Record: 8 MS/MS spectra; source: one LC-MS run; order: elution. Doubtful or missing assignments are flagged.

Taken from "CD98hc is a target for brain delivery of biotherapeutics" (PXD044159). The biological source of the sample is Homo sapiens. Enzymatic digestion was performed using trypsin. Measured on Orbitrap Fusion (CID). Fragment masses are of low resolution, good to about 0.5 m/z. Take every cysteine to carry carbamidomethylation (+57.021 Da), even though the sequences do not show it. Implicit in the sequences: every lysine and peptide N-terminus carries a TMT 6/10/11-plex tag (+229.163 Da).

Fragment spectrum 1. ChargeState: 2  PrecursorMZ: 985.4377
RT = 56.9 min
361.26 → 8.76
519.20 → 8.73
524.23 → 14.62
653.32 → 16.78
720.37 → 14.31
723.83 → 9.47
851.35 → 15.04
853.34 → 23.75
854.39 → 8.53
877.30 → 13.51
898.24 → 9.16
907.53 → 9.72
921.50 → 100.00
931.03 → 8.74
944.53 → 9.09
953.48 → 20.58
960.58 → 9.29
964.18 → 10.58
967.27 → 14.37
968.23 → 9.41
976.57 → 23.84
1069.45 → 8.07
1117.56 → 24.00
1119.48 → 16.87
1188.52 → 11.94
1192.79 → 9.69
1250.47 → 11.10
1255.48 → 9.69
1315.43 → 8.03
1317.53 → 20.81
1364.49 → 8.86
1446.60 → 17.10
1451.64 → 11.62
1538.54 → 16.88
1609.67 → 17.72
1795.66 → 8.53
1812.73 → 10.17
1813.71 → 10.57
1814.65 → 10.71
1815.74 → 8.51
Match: MASSNMHEAEEWYR
Chance of being right: 0.99
Formula: C81[13C]4H125N22[15N]O27S2 | Bond coverage: 11 of 13 | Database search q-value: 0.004
Fragment ions: 361.26 b1, 519.20 b3, 524.23 y3, 653.32 y4, 720.37 b5, 723.83 b11^2+, 851.35 b6, 853.34 y6, 854.39 y6 isotope, 976.57 precursor-18^2+, 1117.56 b8, 1119.48 y8, 1188.52 b9, 1250.47 y9, 1317.53 b10, 1364.49 y10, 1446.60 b11, 1451.64 y11, 1538.54 y12, 1609.67 y13, 1795.66 b13

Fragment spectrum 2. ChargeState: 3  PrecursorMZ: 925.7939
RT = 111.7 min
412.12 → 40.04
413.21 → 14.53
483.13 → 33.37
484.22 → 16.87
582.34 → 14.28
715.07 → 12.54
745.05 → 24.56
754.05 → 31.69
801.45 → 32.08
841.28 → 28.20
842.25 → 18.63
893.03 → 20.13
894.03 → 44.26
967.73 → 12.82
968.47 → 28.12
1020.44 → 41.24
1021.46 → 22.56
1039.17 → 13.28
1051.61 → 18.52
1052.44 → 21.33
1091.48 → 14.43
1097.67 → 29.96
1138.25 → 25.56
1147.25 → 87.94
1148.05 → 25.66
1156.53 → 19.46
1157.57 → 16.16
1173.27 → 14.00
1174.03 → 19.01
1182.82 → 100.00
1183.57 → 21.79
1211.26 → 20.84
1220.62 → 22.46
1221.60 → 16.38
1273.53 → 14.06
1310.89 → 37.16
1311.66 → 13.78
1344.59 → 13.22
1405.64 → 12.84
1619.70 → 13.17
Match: IESSSSTVAEGQTLDLSCVVAGQAH
Chance of being right: 0.90
Formula: C112[13C]4H192N31[15N]O44S | Bond coverage: 12 of 24 | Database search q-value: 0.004
Fragment ions: 412.12 y4, 413.21 y4 isotope, 483.13 y5, 582.34 y6, 745.05 b13-18^2+, 754.05 b13^2+, 801.45 b14-18^2+, 841.28 y8, 842.25 y8 isotope, 968.47 b17^2+, 1020.44 b8, 1021.46 b8 isotope, 1039.17 b18-18^2+, 1091.48 b9, 1097.67 b19^2+, 1138.25 b20-18^2+, 1147.25 b20^2+, 1156.53 y11, 1157.57 y11 isotope, 1174.03 b21-18^2+ or b21-17^2+, 1182.82 b21^2+, 1211.26 b22^2+, 1220.62 b10, 1221.60 b10 isotope, 1310.89 b24^2+, 1405.64 b12, 1619.70 b14

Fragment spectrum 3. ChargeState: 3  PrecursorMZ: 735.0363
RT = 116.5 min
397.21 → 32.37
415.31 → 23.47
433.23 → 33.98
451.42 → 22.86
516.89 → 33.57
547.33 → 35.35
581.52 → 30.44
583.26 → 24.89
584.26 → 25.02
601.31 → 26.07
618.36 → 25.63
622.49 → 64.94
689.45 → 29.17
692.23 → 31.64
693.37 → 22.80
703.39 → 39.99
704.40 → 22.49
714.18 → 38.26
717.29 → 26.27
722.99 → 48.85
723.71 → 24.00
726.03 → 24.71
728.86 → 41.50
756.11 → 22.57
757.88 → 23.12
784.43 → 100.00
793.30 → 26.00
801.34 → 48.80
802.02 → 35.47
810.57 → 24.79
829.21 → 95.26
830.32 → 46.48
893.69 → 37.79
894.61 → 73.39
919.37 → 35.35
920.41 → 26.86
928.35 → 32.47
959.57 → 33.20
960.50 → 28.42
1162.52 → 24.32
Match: MTN[+0.9840]LTELELVHCDLER
Chance of being right: 0.20
Runners-up: MTNLTELELVHCDLER[+0.9840] (0.10)
Localization is not certain.
Fragment ions, taking the likeliest candidate: 415.31 y6^2+, 581.52 y14^3+ or b8^2+, 692.23 y5, 756.11 b11^2+, 829.21 y6, 830.32 y6 isotope, 893.69 b13^2+, 928.35 y7, 1162.52 b8

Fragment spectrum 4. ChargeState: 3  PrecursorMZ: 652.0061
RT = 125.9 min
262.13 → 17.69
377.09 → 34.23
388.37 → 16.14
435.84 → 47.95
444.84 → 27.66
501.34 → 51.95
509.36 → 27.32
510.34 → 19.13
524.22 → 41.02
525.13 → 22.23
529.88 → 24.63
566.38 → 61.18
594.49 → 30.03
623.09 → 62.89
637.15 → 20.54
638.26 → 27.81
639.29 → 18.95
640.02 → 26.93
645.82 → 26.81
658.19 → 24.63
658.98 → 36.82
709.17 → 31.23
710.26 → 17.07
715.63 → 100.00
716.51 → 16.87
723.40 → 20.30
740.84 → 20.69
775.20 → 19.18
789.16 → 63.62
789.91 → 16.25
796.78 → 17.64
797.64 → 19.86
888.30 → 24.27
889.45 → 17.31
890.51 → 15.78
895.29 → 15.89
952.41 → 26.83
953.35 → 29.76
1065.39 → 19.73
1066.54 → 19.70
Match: SATANTILGEEIFDSR picked at isotope +1
Chance of being right: 0.85
Formula: C81[13C]4H138N21[15N]O30 | Bond coverage: 9 of 15
Fragment ions: 262.13 y2, 377.09 y3, 388.37 b6^2+ or b2, 444.84 b7^2+, 501.34 b8^2+, 524.22 y4, 529.88 b9^2+, 594.49 b10^2+, 637.15 y5, 645.82 precursor-18^3+, 658.98 b11^2+, 715.63 b12^2+, 775.20 b6, 789.16 b13^2+, 888.30 b7, 889.45 b7 isotope, 895.29 y7, 952.41 y8, 1065.39 y9

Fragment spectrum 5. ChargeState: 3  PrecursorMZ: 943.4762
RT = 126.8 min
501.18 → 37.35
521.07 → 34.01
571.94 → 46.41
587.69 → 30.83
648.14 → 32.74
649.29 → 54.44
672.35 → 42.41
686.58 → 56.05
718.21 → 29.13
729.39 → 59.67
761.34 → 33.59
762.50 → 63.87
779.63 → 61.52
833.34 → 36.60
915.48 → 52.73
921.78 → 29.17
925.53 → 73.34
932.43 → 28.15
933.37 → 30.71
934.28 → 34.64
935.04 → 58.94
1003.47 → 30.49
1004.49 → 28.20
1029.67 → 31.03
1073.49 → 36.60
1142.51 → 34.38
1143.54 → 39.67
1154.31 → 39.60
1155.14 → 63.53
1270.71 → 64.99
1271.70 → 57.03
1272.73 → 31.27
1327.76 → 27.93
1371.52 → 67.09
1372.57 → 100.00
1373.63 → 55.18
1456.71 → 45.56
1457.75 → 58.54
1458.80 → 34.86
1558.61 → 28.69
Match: ETLVQDNIQ[+0.9840]WPTGLAVDYHNER
Chance of being right: 0.65
Runners-up: ETLVQDNIQWPTGLAVDYHNER picked at isotope +1 (0.25)
The extra dalton could be deamidation or an isotope peak.
Fragment ions, taking the likeliest candidate: 672.35 b4, 686.58 y12^2+, 718.21 y5, 779.63 y13^2+, 833.34 y6, 915.48 b6, 932.43 y7, 1003.47 y8, 1029.67 b7, 1142.51 b8, 1327.76 b21^2+, 1371.52 y12, 1457.75 b10, 1458.80 b10 isotope

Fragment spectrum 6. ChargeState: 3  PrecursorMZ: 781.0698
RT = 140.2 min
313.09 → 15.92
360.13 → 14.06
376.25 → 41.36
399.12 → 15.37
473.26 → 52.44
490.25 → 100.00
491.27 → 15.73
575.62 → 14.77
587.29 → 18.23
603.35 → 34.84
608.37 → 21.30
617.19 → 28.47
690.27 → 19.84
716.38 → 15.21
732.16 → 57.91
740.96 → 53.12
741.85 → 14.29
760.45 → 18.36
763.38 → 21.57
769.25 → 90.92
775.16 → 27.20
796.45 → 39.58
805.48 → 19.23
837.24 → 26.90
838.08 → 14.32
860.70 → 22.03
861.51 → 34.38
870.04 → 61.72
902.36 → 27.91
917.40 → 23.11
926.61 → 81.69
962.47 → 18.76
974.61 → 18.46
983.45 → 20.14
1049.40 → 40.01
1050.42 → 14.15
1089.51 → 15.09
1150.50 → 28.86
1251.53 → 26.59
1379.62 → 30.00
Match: EVEQ[+0.9840]WFTTQTEELNK
Chance of being right: 0.98
Formula: C99[13C]8H163N21[15N]2O35 | Bond coverage: 12 of 14 | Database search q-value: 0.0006
Fragment ions: 376.25 y1, 473.26 y2-17, 490.25 y2, 491.27 y2 isotope, 575.62 b7^2+, 587.29 b3, 603.35 y3, 617.19 b8-18^2+, 690.27 b9^2+, 716.38 b4, 740.96 b10^2+, 775.16 precursor-18^3+, 796.45 b11-18^2+, 805.48 b11^2+, 861.51 y5, 870.04 b12^2+, 902.36 b5, 917.40 b13-18^2+, 926.61 b13^2+, 962.47 y6, 974.61 b14-18^2+, 1049.40 b6, 1050.42 b6 isotope, 1150.50 b7, 1251.53 b8, 1379.62 b9

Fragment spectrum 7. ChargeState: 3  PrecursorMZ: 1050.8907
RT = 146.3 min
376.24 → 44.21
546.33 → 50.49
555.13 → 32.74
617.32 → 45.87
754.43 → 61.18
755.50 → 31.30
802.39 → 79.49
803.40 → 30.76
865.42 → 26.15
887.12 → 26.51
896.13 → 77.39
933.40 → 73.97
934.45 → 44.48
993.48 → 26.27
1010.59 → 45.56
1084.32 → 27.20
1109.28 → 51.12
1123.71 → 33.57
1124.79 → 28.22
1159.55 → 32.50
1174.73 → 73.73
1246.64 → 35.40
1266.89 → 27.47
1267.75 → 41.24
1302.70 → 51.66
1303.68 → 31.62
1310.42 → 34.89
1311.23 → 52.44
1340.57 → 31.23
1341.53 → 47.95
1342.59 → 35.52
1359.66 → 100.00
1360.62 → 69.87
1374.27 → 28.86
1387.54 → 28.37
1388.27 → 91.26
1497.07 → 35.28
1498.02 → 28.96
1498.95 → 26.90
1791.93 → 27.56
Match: AVASEDMPESLPEAEQLLQQHAGIK picked at isotope +1
Chance of being right: 0.90
Formula: C131[13C]8H227N33[15N]2O45S | Bond coverage: 12 of 24
Fragment ions: 376.24 y1, 546.33 y3, 617.32 y4, 754.43 y5, 755.50 y5 isotope, 802.39 b6, 803.40 b6 isotope, 887.12 y14-18^2+, 896.13 y14^2+, 933.40 b7, 934.45 b7 isotope, 993.48 y7-17, 1010.59 y7, 1109.28 y18^2+, 1123.71 y8, 1124.79 y8 isotope, 1159.55 b9, 1174.73 y19^2+, 1246.64 b10, 1266.89 b21^2+, 1302.70 b22^2+, 1340.57 y22^2+, 1359.66 b11, 1360.62 b11 isotope, 1387.54 b24^2+

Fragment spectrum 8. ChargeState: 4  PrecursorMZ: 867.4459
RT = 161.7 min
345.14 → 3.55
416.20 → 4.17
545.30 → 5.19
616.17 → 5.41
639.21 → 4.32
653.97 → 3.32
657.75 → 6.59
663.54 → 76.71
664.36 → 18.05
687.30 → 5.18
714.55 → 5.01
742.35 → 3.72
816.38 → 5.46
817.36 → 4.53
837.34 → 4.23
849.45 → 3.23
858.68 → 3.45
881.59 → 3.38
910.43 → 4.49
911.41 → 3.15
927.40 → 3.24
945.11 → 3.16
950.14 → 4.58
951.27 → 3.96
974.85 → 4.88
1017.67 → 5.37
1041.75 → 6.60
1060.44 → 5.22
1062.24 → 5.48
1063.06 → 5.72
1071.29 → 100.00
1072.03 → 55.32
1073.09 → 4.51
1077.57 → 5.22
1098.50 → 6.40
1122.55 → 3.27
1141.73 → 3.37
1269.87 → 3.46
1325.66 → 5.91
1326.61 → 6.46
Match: QAEAILSNQEYTLAHLEPPDSLEAAEAGIR picked at isotope +1
Chance of being right: 0.50
Runners-up: QAEAILSN[+0.9840]QEYTLAHLEPPDSLEAAEAGIR (0.15); QAEAILSNQ[+0.9840]EYTLAHLEPPDSLEAAEAGIR (0.10)
Fragment ions, taking the likeliest candidate: 345.14 y3, 416.20 y4, 545.30 y5, 616.17 y6, 663.54 y13^2+, 687.30 y7, 742.35 b5, 816.38 y8, 945.11 y18^2+, 950.14 b15^2+, 1071.29 b17^2+, 1141.73 y21^2+